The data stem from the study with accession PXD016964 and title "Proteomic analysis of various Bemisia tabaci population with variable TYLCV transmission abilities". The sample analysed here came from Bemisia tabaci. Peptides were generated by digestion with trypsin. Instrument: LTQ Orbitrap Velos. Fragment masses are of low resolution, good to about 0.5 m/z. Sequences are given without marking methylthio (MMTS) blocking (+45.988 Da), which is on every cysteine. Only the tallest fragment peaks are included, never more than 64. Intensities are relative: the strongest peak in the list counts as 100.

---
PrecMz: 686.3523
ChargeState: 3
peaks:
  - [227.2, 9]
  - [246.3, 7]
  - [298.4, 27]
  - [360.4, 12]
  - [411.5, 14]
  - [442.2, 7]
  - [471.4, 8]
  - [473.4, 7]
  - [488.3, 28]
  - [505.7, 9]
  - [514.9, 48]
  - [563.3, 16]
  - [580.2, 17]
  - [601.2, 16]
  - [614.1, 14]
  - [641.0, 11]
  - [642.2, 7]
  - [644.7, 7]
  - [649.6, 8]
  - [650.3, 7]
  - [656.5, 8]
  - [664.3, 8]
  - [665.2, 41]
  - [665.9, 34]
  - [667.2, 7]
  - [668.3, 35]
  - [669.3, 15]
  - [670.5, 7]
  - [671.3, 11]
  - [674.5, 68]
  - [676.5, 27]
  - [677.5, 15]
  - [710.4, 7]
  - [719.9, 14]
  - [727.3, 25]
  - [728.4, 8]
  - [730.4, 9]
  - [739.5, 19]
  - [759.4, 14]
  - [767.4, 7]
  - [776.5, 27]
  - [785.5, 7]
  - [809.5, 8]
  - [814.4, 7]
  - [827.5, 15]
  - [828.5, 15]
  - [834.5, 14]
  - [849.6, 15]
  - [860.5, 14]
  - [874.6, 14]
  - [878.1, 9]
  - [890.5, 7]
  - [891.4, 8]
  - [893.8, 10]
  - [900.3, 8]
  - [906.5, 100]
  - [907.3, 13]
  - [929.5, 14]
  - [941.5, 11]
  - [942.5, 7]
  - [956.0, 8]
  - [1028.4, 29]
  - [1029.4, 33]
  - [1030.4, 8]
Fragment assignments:
488.3: y5
601.2: y6
759.4: y8
860.5: y9
1028.4: y11
514.9: y11^2
739.5: y15^2
929.5: y19^2
580.2: b6
727.3: b7
814.4: b8
1029.4: b10
785.5: b16^2
849.6: b17^2
878.1: b18^2
906.5: b19^2
730.4: y15-H2O^2
828.5: y17-H2O^2
956.0: y20-H2O^2
676.5: b14-H2O^2
719.9: b15-H2O^2
776.5: b16-H2O^2
728.4: b7 13C
1030.4: b10 13C
Call: QAPSPVFSSQPATASIQGGAR (confidence 99%)
PTMs: none
Elemental formula: C88H141N27O30
Calculated mass: 2056.0338 Da
Precursor error: +0.6 ppm
Matched intensity: 48%
Protein: Zasp-like motif domain-containing protein (BEMITA_LOCUS5873, A0A9P0CEX5)
Location: 206-226
Species: Bemisia tabaci
Neutral mass: 2056.035 Da
Order taken from the database: Q1-A2, P3-V6, S9-Q10, P11-A12, A14-S15, A20-R21